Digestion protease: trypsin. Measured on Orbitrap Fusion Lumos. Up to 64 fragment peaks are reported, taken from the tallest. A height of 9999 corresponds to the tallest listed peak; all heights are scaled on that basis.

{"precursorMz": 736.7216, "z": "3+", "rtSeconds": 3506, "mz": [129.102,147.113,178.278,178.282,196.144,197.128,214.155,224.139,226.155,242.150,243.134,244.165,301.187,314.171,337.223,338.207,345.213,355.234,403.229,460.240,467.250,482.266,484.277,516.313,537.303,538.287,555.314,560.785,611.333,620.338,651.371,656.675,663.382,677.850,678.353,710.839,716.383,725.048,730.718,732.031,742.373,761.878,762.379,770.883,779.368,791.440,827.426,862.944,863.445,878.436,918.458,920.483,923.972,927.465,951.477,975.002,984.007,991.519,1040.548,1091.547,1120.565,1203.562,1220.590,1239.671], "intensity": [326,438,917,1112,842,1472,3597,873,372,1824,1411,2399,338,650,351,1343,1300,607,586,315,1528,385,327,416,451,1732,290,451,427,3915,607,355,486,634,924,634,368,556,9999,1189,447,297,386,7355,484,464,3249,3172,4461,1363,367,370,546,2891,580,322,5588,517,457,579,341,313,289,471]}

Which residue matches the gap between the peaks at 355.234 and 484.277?
Difference 129.043, in line with glutamate (E) (residue mass 129.043).

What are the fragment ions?
129.10 y_1-H2O
147.11 y_1
214.16 a_2
224.14 b_2-H2O
226.16 y_2-H2O
242.15 b_2
243.13 internal LE
244.17 y_2
314.17 internal LEA
337.22 b_3-H2O
338.21 b_3-NH3
345.21 y_3
355.23 b_3
460.24 y_4
467.25 b_4-NH3
484.28 b_4
537.30 b_5-H2O
538.29 b_5-NH3
555.31 b_5
611.33 y_11-H2O(2+)
620.34 y_11(2+)
651.37 b_6-NH3
677.85 y_12(2+)
678.35 y_12(2+) iso1
730.72 precursor-H2O(3+)
742.37 y_13(2+)
761.88 b_14(2+)
762.38 b_14(2+) iso1
770.88 y_14(2+)
827.43 y_15(2+)
862.94 y_16(2+)
863.45 y_16(2+) iso1
918.46 y_17-H2O(2+)
927.47 y_17(2+)
951.48 b_9-H2O
975.00 y_18-H2O(2+)
984.01 y_18(2+)
1040.55 y_19(2+)
1239.67 y_11

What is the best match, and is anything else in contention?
{"QILEAIGEDPNREGLLDTPK": "99%"}

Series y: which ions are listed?
y1, y2, y3, y4, y11, y12, y13, y14, y15, y16, y17, y18 and y19.

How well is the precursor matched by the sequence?
-0.2 ppm, based on a calculated m/z of 736.7217.

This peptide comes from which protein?
GTP cyclohydrolase 1 (folE, P19465), residues 15 to 34.

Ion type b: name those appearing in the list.
b2, b3, b4, b5 and b14.